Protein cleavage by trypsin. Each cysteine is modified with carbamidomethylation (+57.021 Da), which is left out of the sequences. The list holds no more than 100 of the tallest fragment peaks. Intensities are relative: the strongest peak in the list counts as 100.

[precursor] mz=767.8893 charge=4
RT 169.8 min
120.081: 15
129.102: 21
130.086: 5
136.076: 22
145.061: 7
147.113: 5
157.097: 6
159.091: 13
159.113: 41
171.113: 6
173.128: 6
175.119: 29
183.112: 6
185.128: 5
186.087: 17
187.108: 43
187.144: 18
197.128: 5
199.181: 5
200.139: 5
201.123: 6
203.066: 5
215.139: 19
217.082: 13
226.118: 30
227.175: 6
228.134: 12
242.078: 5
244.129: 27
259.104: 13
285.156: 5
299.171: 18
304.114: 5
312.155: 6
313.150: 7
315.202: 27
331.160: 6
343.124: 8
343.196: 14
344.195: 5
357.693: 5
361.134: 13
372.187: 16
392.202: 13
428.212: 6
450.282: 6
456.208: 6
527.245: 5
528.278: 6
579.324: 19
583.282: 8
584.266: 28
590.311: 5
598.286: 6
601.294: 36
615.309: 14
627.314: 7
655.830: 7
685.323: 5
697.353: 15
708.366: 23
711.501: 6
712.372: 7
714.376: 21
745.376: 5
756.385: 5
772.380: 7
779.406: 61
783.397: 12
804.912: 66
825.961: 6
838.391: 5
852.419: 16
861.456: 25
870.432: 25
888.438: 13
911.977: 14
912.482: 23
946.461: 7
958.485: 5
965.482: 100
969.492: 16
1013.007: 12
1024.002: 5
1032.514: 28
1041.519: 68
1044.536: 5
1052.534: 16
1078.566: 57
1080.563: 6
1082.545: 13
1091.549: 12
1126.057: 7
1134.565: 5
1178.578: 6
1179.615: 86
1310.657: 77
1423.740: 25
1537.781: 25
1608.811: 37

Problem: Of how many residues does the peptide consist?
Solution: Its length is 29 residues.

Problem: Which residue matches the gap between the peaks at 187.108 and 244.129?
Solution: Taking the difference yields 57.021, in agreement with glycine (G), residue mass 57.021.

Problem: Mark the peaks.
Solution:
| m/z | ion |
|---|---|
| 175.119 | y1 |
| 450.282 | y3 |
| 579.324 | y4 |
| 708.366 | y5 |
| 779.406 | y6 |
| 965.482 | y7 |
| 1078.566 | y8 |
| 1179.615 | y9 |
| 590.311 | y9(2+) |
| 1310.657 | y10 |
| 655.830 | y10(2+) |
| 1423.740 | y11 |
| 712.372 | y11(2+) |
| 1537.781 | y12 |
| 1608.811 | y13 |
| 804.912 | y13(2+) |
| 861.456 | y14(2+) |
| 911.977 | y15(2+) |
| 969.492 | y16(2+) |
| 1013.007 | y17(2+) |
| 1041.519 | y18(2+) |
| 1134.565 | y20(2+) |
| 187.108 | b2 |
| 244.129 | b3 |
| 343.196 | b4 |
| 601.294 | b7 |
| 714.376 | b8 |
| 888.438 | b10 |
| 1044.536 | b12 |
| 1032.514 | y18-H2O(2+) |
| 1082.545 | y19-NH3(2+) |
| 1126.057 | y20-NH3(2+) |
| 226.118 | b3-H2O |
| 583.282 | b7-H2O |
| 584.266 | b7-NH3 |
| 697.353 | b8-NH3 |
| 783.397 | b9-H2O |
| 870.432 | b10-H2O |
| 159.113 | a2 |
| 315.202 | a4 |
| 129.102 | GV-CO internal |
| 145.061 | SG internal |
| 157.097 | GV internal |
| 173.128 | LS-CO internal |
| 183.112 | LS-H2O internal |
| 185.128 | LA internal |
| 186.087 | AN internal |
| 187.144 | TL-CO internal |
| 197.128 | TL-H2O internal |
| 200.139 | NL-CO internal |
| 201.123 | LS internal |
| 203.066 | SD internal |
| 215.139 | TL internal |
| 217.082 | DT internal |
| 228.134 | NL internal |
| 259.104 | SGN internal |
| 285.156 | GNL internal |
| 299.171 | LAN internal |
| 304.114 | SDT internal |
| 331.160 | SGVS internal |
| 361.134 | GSDT internal |
| 372.187 | SGNL internal |
| 120.081 | immonium F |
| 159.091 | immonium W |
| 912.482 | y15(2+) 13C |

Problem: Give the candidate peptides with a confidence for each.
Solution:
1. VSGVSGNLSSVGSDTLANLMTLWAEEFKR, probability 99%

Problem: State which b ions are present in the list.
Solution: b2, b3, b4, b7, b8, b10 and b12.

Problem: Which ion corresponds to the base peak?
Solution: The peak at m/z 965.482 belongs to y7, i.e. the last 7 residues (WAEEFKR), charge 1+.

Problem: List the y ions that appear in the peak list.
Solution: y1, y3, y4, y5, y6, y7, y8, y9, y10, y11, y12, y13, y14, y15, y16, y17, y18 and y20.

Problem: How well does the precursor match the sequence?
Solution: The expected m/z is 767.8894, making the error -0.1 ppm.